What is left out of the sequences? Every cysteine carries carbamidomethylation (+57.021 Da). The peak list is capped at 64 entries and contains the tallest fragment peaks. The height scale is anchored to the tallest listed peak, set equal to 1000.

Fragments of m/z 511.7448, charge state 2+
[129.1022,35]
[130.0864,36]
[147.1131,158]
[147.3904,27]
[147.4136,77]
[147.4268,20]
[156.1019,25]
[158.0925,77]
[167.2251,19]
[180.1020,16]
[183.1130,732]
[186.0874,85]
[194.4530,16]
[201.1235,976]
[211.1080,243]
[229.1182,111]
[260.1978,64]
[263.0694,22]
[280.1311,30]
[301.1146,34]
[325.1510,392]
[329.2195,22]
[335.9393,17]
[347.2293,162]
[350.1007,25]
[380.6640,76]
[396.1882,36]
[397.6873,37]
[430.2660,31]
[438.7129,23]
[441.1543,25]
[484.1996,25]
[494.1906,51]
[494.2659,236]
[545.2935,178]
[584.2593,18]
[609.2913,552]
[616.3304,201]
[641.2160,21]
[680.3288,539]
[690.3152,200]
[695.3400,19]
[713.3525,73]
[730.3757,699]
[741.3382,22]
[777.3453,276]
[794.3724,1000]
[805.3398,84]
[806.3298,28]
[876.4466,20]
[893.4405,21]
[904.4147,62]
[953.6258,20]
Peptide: EVNADM[Oxidation]SLK, secure
Molecular formula: C41H71N11O17S | Calculated monoisotopic mass: 1021.4750 Da | Mass error: +0.0 ppm | Share of listed intensity explained: 78% | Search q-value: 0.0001 | Protein: Phosphoacetylglucosamine mutase (LOC113495499, A0A7E5VP73) | Protein positions: 117-125 | Organism: Trichoplusia ni | Neutral mass: 1021.475 Da | Residues whose order the peaks leave open: none
Fragment assignments:
[129.1022,35] "y(1)-H2O+"
[130.0864,36] "y(1)-NH3+"
[147.1131,158] "y(1)+"
[147.3904,27] "unknown"
[147.4136,77] "unknown"
[147.4268,20] "unknown"
[156.1019,25] "unknown"
[158.0925,77] "internal-NA-CO"
[167.2251,19] "unknown"
[180.1020,16] "unknown"
[183.1130,732] "unknown"
[186.0874,85] "internal-NA"
[194.4530,16] "unknown"
[201.1235,976] "a(2)+"
[211.1080,243] "b(2)-H2O+"
[229.1182,111] "b(2)+"
[260.1978,64] "y(2)+"
[263.0694,22] "internal-DM[Oxidation]"
[280.1311,30] "unknown"
[301.1146,34] "internal-NAD"
[325.1510,392] "b(3)-H2O+"
[329.2195,22] "y(3)-H2O+"
[335.9393,17] "unknown"
[347.2293,162] "y(3)+"
[350.1007,25] "internal-DM[Oxidation]S"
[380.6640,76] "unknown"
[396.1882,36] "b(4)-H2O+"
[397.6873,37] "y(7)++"
[430.2660,31] "y(4)-CH4SO+"
[438.7129,23] "y(8)-NH3++"
[441.1543,25] "unknown"
[484.1996,25] "unknown"
[494.1906,51] "unknown"
[494.2659,236] "y(4)+"
[545.2935,178] "y(5)-CH4SO+"
[584.2593,18] "unknown"
[609.2913,552] "y(5)+"
[616.3304,201] "y(6)-CH4SO+"
[641.2160,21] "unknown"
[680.3288,539] "y(6)+"
[690.3152,200] "unknown"
[695.3400,19] "unknown"
[713.3525,73] "unknown"
[730.3757,699] "y(7)-CH4SO+"
[741.3382,22] "unknown"
[777.3453,276] "y(7)-NH3+"
[794.3724,1000] "y(7)+"
[805.3398,84] "unknown"
[806.3298,28] "unknown"
[876.4466,20] "unknown"
[893.4405,21] "y(8)+"
[904.4147,62] "unknown"
[953.6258,20] "unknown"

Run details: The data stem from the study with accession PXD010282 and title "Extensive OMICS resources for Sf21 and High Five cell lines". Species in the dataset: Spodoptera frugiperda and Trichoplusia ni. The sample: strain: High Five; material: cells; extract: tryptic peptides, high pH reversed-phase prefractionated; method: MaxQuant Andromeda peak list, HCD FTMS. The digestion used trypsin. Fragment m/z values are singly charged equivalents where a charge could be assigned, and as recorded otherwise.